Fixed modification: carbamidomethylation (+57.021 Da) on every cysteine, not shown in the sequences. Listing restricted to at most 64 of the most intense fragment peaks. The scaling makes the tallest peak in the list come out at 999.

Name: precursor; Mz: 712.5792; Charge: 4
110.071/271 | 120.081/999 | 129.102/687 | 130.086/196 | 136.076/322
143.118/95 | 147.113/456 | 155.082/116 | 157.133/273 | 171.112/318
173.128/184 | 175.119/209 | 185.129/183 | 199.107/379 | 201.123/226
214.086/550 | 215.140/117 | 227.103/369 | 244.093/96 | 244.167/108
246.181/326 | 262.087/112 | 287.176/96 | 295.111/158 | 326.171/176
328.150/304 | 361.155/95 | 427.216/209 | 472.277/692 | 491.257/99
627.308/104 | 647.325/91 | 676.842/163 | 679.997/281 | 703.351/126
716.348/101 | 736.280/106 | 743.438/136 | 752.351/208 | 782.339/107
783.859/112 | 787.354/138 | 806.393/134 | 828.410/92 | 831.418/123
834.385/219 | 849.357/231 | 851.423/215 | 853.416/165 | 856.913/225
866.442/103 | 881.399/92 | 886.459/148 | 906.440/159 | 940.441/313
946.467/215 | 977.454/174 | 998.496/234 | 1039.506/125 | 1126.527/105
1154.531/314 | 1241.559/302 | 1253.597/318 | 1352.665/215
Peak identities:
ion	m/z
imm(F)	120.081
y1	175.119
b2	295.111
y6	736.280
y14^2	831.418
y7	849.357
y16^2	946.467
y8	977.454
Interpretation: FM[Oxidation]ATNDLM[Oxidation]TELQKDSIKLDDDSER
Estimated confidence: probable, 90%
Modifications: oxidation on M2 and oxidation on M8 | Error: -2.6 ppm | Backbone bonds with an ion: 7 of 23 | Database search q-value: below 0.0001 | Precursor neutral mass: 2846.288 Da | Stretches of unproven order: F1-M2, A3-M8, T9-E10, L11-I16, D19-E23

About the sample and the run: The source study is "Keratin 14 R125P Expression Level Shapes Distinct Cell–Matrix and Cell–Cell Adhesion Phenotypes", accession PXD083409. Material from Homo sapiens was analysed. The study asks how the expression level of the dominant keratin 14 R125P mutation, which causes epidermolysis bullosa simplex, reshapes the adhesome and matrisome. Integrin adhesion complexes were isolated from isogenic human keratinocyte lines expressing defined ratios of wild-type and mutant K14 and quantified by label-free spectral-count proteomics. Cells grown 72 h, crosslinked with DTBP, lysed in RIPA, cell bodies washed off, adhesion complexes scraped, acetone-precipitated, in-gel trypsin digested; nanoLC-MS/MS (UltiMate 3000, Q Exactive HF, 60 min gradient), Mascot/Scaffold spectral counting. Proteolysis: trypsin. Measured on Q Exactive HF.